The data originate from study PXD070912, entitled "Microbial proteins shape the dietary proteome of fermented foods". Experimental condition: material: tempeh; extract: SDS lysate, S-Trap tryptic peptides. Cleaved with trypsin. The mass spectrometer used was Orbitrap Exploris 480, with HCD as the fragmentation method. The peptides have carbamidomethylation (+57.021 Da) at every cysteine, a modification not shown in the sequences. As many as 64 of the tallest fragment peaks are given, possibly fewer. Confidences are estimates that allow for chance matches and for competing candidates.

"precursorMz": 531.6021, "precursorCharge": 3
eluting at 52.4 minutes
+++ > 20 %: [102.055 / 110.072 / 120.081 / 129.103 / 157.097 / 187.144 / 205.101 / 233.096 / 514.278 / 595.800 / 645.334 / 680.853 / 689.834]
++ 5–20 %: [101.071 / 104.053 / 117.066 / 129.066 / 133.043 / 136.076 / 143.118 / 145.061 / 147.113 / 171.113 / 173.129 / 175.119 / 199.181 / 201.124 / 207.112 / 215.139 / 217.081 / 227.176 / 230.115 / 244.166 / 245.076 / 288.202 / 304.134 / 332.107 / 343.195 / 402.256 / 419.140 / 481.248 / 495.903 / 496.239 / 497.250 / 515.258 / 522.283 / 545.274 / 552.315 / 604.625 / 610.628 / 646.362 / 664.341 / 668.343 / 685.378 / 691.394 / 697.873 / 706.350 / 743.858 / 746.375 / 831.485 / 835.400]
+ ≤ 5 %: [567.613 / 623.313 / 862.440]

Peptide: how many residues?
Length: 14 residues.

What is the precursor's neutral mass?
The value is 1591.784 Da, the product of (m/z − 1.00728) and 3.

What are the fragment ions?
ion	m/z
y12(2+)	680.85
immonium F	120.08
a2	205.10
y10(2+)	595.80
y11(2+)	645.33
immonium E	102.06
b2	233.10
y1	175.12
immonium Q	101.07
b3	304.13
y13(2+)	746.38
y3	402.26
y8(2+)	481.25
y9(2+)	545.27
y6(2+)	343.20
y6	685.38
y6-NH3	668.34
immonium M	104.05

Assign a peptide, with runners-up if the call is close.
TMAVTQFEPADARR
Estimated probability: 0.99

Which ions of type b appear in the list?
b2 and b3.

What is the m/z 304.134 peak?
m/z: 304.134 | Ion: b3 | Description: the first 3 residues (TMA), charge 1+

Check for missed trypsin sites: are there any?
Number missed: 1, directly after R13.

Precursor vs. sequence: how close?
+4.3 ppm, based on a calculated m/z of 531.5998.